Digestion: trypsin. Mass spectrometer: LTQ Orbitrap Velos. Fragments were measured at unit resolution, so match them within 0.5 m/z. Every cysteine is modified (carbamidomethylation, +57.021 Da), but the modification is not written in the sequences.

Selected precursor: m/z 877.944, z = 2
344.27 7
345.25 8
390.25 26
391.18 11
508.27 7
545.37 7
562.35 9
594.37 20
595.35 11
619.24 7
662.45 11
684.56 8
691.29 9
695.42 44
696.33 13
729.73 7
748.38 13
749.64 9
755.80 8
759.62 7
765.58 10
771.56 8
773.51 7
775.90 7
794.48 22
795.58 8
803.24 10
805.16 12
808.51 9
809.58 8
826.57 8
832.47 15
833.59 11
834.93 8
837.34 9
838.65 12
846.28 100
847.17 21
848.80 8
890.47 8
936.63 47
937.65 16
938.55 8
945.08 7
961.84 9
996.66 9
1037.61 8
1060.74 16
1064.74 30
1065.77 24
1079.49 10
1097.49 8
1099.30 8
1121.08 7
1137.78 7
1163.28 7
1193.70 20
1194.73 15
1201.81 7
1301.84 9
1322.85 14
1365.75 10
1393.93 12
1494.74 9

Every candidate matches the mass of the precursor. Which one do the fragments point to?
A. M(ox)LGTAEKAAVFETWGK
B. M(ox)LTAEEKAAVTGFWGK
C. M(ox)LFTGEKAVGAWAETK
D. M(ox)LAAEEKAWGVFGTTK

It's B: M(ox)LTAEEKAAVTGFWGK. Looking at matched b and y ions, we get 8 for A, 19 for B, 7 for C and 3 for D.

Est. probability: 99%
Peak annotations: 390.25 y3+ | 594.37 y5+ | 695.42 y6+ | 794.48 y7+ | 936.63 y9+ | 1064.74 y10+ | 1193.70 y11+ | 1322.85 y12+ | 1393.93 y13+ | 1494.74 y14+ | 562.35 b5+ | 691.29 b6+ | 890.47 b8+ | 1060.74 b10+ | 1365.75 b13+ | 344.27 b3-H2O+ | 345.25 b3-NH3+ | 545.37 b5-NH3+ | 1201.81 b12-NH3+ | 696.33 y6+ iso1 | 795.58 y7+ iso1 | 937.65 y9+ iso1 | 1065.77 y10+ iso1 | 1194.73 y11+ iso1